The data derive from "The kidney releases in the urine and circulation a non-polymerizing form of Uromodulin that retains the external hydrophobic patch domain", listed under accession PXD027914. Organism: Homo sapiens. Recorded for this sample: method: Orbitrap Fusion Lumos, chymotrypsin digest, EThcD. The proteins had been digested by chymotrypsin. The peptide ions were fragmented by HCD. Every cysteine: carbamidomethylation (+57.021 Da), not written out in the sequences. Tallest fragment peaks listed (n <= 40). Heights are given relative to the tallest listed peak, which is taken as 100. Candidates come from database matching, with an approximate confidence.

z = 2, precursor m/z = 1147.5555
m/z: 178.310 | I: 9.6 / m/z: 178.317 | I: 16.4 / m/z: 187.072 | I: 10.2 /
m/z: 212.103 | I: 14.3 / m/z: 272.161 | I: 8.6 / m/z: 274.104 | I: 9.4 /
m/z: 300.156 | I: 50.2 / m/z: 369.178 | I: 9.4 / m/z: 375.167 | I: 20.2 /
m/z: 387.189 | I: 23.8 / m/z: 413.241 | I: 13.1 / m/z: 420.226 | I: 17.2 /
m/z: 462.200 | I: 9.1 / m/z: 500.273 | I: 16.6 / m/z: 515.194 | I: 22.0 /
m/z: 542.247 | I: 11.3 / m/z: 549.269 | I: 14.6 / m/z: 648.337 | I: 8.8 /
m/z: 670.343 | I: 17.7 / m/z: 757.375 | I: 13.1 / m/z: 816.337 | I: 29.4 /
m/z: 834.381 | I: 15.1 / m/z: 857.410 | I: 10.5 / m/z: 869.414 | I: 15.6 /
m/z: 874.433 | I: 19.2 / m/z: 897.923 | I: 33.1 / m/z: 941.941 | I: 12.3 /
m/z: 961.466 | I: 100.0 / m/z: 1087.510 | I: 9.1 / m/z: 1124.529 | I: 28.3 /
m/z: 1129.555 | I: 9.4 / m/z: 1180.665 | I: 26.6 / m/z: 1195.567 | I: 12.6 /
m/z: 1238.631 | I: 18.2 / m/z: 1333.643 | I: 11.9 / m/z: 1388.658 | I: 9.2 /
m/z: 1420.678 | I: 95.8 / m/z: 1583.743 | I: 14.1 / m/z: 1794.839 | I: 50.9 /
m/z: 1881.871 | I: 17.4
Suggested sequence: GEILSPNYPQAYPSEVEKSW - confident, 99%
PTMs: none
Molecular formula: C105H152N24O34
Monoisotopic mass: 2293.0903 Da
Precursor mass error: +2.7 ppm
Observed mass: 2293.096 Da
Residues the ladder does not order: G1-E2, P6-N7, P9-Q10, P13-E15, K18-W20
Peak labels: 420.226 y(3) +KSW, 549.269 y(4) +E, 648.337 y(5) +V, 961.466 y(8) +PSE, 1124.529 y(9) +Y, 1195.567 y(10) +A, 1420.678 y(12) +PQ, 1583.743 y(13) +Y, 1794.839 y(15) +PN, 897.923 y(15)^2, 1881.871 y(16) +S, 187.072 b(2) +GE, 300.156 b(3) +I, 413.241 b(4) +L, 500.273 b(5) +S, 874.433 b(8) +PNY, 1333.643 b(12), 857.410 b(8)-NH3, 272.161 a(3), 212.103 PN internal, 375.167 PNY internal, 462.200 SPNY internal, 542.247 PSEVE internal, 670.343 PSEVEK internal